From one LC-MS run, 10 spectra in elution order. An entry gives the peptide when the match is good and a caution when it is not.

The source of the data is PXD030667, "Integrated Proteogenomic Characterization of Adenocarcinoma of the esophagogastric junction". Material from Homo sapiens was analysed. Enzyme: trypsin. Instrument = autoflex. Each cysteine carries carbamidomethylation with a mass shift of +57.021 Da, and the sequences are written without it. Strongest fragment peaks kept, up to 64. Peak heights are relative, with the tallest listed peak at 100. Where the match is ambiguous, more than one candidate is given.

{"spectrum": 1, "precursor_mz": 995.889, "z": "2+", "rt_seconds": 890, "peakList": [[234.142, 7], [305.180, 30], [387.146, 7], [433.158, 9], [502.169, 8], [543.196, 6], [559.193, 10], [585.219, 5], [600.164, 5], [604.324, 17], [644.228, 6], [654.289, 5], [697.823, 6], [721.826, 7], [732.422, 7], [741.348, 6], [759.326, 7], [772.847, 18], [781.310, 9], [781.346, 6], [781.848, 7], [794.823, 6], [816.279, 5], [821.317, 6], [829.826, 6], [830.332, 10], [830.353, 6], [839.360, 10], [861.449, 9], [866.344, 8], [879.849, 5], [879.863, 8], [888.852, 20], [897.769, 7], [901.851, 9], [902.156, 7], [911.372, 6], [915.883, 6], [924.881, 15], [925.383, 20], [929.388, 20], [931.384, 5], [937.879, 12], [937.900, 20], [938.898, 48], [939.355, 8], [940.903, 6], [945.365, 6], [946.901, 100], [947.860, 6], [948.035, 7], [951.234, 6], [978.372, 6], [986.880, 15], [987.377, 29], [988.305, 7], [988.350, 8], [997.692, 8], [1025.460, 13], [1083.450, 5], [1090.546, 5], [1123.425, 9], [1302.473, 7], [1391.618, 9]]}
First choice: TDDTS[Phospho]GEDNDEKEAVASK (prob. 95%)
Mods: phosphorylation on S5
Fragment ions: 946.901 is precursor-H3PO4(2+); 305.180 is y3; 987.377 is precursor-NH3(2+); 604.324 is y6; 986.880 is precursor-H2O(2+); 559.193 is b6-H3PO4; 830.332 is y15(2+); 1391.618 is y13; 433.158 is b4; 502.169 is b5-H3PO4; 732.422 is y7; 234.142 is y2; 781.848 is y15-H3PO4(2+) iso1; 945.365 is y17(2+); 781.346 is y15-H3PO4(2+); 794.823 is b15-H3PO4(2+); 1090.546 is y10; 600.164 is b5

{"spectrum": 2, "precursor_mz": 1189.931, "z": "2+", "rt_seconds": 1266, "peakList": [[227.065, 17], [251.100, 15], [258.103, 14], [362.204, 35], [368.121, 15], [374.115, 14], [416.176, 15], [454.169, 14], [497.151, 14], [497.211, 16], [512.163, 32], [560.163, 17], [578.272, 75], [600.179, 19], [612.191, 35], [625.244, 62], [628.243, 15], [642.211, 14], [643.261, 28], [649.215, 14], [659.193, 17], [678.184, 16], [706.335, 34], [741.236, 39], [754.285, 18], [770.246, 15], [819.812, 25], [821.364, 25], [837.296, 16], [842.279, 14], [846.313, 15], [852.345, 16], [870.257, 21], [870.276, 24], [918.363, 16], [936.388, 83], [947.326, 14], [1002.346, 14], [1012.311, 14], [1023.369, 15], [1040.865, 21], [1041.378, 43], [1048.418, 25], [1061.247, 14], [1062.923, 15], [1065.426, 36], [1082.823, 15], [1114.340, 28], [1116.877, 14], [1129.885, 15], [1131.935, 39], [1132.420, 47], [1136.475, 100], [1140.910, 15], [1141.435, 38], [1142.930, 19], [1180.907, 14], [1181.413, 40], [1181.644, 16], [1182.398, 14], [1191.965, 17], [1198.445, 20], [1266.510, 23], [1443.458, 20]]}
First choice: LSS[Phospho]EDEEEDEAEDDQSEASGK (prob. 55%); alternatively LS[Phospho]SEDEEEDEAEDDQSEASGK (prob. 45%)
Fragment ions under the best match: 1136.475 is y11; 936.388 is y9; 578.272 is y6; 1181.413 is precursor-NH3(2+); 741.236 is b6; 1065.426 is y10; 612.191 is b5; 362.204 is y4; 706.335 is y7; 1114.340 is b9; 643.261 is b6-H3PO4; 821.364 is y8; 819.812 is y15(2+); 1048.418 is y10-NH3; 870.276 is b7; 1040.865 is y19-H3PO4(2+); 1443.458 is b12; 918.363 is y9-H2O; 368.121 is b3; 416.176 is internal QSEA; 842.279 is a7; 1180.907 is precursor-H2O(2+)

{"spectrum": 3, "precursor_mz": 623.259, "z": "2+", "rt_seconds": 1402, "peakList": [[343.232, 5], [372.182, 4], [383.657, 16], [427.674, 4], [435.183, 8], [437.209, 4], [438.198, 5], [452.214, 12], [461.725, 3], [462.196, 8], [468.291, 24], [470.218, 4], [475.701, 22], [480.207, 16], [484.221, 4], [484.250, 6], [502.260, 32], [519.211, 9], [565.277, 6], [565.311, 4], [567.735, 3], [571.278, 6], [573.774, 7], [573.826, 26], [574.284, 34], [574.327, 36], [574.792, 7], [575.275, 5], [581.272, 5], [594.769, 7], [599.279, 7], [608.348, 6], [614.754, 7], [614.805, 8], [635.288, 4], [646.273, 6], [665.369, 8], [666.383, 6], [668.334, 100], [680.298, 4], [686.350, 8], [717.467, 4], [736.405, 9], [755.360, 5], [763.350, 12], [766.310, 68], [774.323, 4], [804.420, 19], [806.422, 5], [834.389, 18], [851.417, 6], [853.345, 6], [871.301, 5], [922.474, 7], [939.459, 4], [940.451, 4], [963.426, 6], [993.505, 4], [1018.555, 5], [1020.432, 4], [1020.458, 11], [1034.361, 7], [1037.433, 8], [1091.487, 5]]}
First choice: [Gln->pyro-Glu]-QPSPSPS[Phospho]PTER (prob. 99%)
Mods: cyclisation to pyroglutamate on the N-terminus and phosphorylation on S7
Fragment ions: 668.334 is y6-H3PO4; 766.310 is y6; 574.284 is precursor-H3PO4(2+); 502.260 is y4; 475.701 is y8(2+); 480.207 is b5; 383.657 is y6(2+); 452.214 is a5; 519.211 is y9(2+); 1037.433 is y9; 462.196 is b5-H2O; 614.754 is precursor-NH3(2+); 571.278 is y5-H3PO4; 484.250 is y4-H2O; 646.273 is b7-H3PO4; 853.345 is y7; 755.360 is y7-H3PO4; 939.459 is y9-H3PO4; 567.735 is y10(2+)

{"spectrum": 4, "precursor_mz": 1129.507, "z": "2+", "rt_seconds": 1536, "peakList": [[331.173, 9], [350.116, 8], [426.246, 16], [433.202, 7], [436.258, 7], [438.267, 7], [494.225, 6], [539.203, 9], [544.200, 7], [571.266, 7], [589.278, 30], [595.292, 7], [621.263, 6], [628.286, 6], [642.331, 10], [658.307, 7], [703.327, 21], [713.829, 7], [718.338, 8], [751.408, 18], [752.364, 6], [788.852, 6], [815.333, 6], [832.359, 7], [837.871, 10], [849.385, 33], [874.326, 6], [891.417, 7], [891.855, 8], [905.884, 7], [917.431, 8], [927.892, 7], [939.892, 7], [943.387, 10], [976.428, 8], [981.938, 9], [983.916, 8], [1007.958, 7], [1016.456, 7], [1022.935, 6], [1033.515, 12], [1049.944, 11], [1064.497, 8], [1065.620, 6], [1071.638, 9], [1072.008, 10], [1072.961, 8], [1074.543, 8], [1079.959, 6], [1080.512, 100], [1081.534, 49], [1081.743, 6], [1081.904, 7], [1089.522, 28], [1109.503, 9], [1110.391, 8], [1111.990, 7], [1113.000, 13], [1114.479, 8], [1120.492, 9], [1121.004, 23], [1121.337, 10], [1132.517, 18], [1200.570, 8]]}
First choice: RSS[Phospho]LPLDHGSPAQENPESEK (prob. 45%); alternatively RS[Phospho]SLPLDHGSPAQENPESEK (prob. 40%)
Fragment ions under the best match: 1080.512 is precursor-H3PO4(2+); 849.385 is b7; 589.278 is y5; 1121.004 is precursor-NH3(2+); 703.327 is y6; 751.408 is b7-H3PO4; 426.246 is b4-H3PO4; 943.387 is y8-NH3; 1120.492 is precursor-H2O(2+); 571.266 is y5-H2O; 713.829 is b13(2+); 1007.958 is y18(2+); 832.359 is y7; 939.892 is b17-NH3(2+); 628.286 is y12-NH3(2+); 815.333 is y7-NH3

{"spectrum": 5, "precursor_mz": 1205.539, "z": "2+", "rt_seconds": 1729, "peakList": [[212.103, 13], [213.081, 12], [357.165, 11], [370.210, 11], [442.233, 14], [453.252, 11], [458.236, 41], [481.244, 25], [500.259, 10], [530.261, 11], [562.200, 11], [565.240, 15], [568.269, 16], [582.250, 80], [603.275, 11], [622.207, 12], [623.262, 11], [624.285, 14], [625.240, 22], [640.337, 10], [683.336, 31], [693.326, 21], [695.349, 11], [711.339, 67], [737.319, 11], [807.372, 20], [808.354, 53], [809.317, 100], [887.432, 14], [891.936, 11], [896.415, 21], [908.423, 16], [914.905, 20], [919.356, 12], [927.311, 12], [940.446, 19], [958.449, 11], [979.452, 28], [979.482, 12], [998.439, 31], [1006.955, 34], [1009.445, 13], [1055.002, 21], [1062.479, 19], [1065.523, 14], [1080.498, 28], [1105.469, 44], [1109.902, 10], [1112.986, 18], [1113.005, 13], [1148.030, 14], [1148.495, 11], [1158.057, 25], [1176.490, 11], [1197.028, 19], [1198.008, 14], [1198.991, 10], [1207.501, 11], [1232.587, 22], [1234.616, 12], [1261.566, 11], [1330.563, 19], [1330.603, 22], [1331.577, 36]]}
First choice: GGAPDPSPGATATPGAPAQPSS[Phospho]PDAR (prob. 90%); alternatively GGAPDPSPGATATPGAPAQPS[Phospho]SPDAR (prob. 5%)
Mods: phosphorylation on S22
Fragment ions under the best match: 809.317 is y7; 582.250 is b7; 711.339 is y7-H3PO4; 1105.469 is y10; 458.236 is y4; 1006.955 is y21(2+); 998.439 is y21-NH3(2+); 979.452 is b12; 1080.498 is b13; 481.244 is internal PAQPS; 625.240 is y5; 1232.587 is y13-H3PO4; 807.372 is b10; 914.905 is y19(2+); 1330.563 is y13; 1197.028 is precursor-NH3(2+); 1062.479 is b13-H2O; 908.423 is b11; 1113.005 is y23(2+); 919.356 is y8-H2O; 1148.495 is y24(2+); 1176.490 is y11; 958.449 is y20(2+)

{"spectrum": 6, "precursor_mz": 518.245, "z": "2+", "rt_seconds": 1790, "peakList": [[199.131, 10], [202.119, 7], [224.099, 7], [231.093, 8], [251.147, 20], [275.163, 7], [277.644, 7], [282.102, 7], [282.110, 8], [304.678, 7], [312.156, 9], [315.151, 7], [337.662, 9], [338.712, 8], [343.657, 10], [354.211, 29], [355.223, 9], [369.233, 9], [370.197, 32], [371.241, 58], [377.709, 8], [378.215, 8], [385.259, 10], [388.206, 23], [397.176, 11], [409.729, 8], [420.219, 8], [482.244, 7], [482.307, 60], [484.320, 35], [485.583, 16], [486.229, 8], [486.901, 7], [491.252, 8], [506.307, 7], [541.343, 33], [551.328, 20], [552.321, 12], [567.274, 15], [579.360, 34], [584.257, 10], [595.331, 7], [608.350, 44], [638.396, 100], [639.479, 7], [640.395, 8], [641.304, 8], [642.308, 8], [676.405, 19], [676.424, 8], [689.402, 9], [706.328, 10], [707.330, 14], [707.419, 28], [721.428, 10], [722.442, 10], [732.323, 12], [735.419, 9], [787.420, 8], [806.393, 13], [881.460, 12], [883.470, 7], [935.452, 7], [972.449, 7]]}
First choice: TES[Phospho]PGIPVR (prob. 98%)
Mods: phosphorylation on S3
Fragment ions: 638.396 is y6; 371.241 is y3; 484.320 is y4; 541.343 is y5; 354.211 is y3-NH3; 707.419 is y7-H3PO4; 567.274 is b6-H3PO4; 397.176 is b4-H3PO4

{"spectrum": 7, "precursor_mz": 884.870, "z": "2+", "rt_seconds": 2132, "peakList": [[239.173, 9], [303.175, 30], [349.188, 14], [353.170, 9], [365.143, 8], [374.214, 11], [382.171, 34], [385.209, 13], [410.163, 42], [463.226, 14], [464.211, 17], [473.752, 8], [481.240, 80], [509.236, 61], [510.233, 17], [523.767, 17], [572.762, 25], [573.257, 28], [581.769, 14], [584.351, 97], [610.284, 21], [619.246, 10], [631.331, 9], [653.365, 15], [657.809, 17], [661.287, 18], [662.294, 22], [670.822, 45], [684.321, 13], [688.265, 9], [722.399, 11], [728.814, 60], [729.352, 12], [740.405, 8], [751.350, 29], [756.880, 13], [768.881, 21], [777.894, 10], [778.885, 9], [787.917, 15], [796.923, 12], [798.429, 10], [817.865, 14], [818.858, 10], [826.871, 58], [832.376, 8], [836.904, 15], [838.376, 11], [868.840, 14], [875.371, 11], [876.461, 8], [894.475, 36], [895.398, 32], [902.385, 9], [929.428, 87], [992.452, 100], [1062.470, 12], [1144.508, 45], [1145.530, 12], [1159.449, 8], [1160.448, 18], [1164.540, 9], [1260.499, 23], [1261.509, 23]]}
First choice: [Gln->pyro-Glu]-QNSPVTS[Phospho]PGSS[Phospho]PLAQR (prob. 99%)
Mods: cyclisation to pyroglutamate on the N-terminus, phosphorylation on S7 and phosphorylation on S11
Fragment ions: 992.452 is y9; 584.351 is y5; 481.240 is a5; 509.236 is b5; 728.814 is y13(2+); 410.163 is b4; 894.475 is y9-H3PO4; 382.171 is a4; 895.398 is y8; 303.175 is y2; 751.350 is y6; 1261.509 is y11 iso1; 1260.499 is y11; 610.284 is b6; 653.365 is y6-H3PO4; 581.769 is y11-H3PO4(2+); 385.209 is internal SPVT; 838.376 is y7; 374.214 is y3; 619.246 is internal PVTS[Phospho]PG; 1159.449 is y10; 740.405 is y7-H3PO4

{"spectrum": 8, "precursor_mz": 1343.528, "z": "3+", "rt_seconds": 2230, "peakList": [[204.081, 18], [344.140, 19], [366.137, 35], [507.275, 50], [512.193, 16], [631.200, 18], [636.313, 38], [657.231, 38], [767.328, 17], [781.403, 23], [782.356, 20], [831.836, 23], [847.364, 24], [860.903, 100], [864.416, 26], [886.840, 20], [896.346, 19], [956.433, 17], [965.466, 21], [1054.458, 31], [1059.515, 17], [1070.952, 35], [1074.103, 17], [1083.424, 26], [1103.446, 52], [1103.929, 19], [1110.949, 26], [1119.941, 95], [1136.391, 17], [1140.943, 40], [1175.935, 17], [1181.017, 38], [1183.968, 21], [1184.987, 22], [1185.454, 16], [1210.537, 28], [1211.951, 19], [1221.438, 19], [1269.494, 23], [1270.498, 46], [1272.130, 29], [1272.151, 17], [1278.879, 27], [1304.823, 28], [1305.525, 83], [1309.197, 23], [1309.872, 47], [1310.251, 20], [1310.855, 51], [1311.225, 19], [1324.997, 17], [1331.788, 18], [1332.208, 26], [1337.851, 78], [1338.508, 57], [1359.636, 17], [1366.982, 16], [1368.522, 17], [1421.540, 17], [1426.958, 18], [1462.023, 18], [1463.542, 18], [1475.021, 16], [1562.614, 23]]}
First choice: TINNQHS[Phospho]VESQDNDQPDYDSVAS[Phospho]DEDTDLETTASK (prob. 45%); alternatively T[Phospho]INNQHSVESQDNDQPDYDSVAS[Phospho]DEDTDLETTASK (prob. 35%)
Fragment ions under the best match: 1119.941 is y20(2+); 1337.851 is precursor-NH3(3+); 1103.446 is b9; 1310.855 is precursor-H3PO4(3+); 507.275 is y5; 1140.943 is b19(2+); 636.313 is y6; 1070.952 is y20-H3PO4(2+); 1110.949 is y20-H2O(2+); 864.416 is y8; 1083.424 is b18(2+); 1269.494 is b22(2+); 1562.614 is y14; 831.836 is b14(2+); 1184.987 is b21-H3PO4(2+); 965.466 is y9; 1183.968 is y21(2+); 782.356 is y15-H3PO4(2+); 886.840 is b15-H2O(2+); 1463.542 is y26(2+); 1175.935 is b20-NH3(2+); 1272.151 is y33(3+); 1475.021 is b25(2+)

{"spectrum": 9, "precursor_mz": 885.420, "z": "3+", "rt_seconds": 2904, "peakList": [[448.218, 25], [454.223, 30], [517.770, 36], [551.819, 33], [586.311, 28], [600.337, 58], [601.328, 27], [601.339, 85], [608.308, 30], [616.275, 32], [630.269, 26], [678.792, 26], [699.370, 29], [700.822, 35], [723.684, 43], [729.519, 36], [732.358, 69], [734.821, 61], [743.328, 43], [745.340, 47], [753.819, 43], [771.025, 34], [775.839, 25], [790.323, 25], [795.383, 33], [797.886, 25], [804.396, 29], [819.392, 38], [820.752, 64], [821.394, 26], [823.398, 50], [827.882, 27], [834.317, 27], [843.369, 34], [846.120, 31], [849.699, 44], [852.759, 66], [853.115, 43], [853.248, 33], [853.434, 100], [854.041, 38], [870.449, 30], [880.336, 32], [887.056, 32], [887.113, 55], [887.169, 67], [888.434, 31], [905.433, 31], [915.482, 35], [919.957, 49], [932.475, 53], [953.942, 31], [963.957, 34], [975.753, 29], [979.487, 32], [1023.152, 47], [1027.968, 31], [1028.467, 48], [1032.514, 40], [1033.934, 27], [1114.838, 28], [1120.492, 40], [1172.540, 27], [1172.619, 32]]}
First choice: RAS[Phospho]LEEIENHPWLQGVDPSPATK (prob. 40%); alternatively TEVETREIGVGCDLLPS[Phospho]QTGRTR (prob. 20%)
Fragment ions under the best match: 853.434 is y9-H2O; 852.759 is precursor-H3PO4(3+); 600.337 is y6; 1028.467 is b17(2+) iso1; 819.392 is b13-H2O(2+); 888.434 is y16(2+); 1027.968 is b17(2+); 630.269 is b10(2+); 678.792 is b11(2+)

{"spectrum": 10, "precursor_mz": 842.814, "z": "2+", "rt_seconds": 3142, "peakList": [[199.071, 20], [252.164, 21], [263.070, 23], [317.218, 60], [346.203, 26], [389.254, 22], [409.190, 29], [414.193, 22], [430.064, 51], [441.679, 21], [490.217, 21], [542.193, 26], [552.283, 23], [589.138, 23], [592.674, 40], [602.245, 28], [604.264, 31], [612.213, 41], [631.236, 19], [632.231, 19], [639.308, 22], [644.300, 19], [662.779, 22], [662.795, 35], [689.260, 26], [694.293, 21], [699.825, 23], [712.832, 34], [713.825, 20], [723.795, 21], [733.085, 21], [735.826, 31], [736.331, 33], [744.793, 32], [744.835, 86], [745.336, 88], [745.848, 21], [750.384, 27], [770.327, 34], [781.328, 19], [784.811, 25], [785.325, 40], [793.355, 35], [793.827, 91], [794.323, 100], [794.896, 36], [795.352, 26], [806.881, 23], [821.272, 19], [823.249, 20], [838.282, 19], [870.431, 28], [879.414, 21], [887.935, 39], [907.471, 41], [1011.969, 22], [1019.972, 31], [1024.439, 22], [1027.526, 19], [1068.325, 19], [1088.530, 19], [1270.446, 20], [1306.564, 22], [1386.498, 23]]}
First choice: DM[Oxidation]S[Phospho]PLS[Phospho]ETEMALGK (prob. 70%); alternatively DM[Oxidation]S[Phospho]PLSET[Phospho]EMALGK (prob. 20%)
Fragment ions under the best match: 794.323 is precursor-H3PO4(2+) iso1; 793.827 is precursor-H3PO4(2+); 317.218 is y3; 430.064 is b3; 662.795 is y12-H3PO4(2+); 263.070 is b2; 199.071 is b2-CH4SO; 1270.446 is b11-H3PO4; 838.282 is b7-H3PO4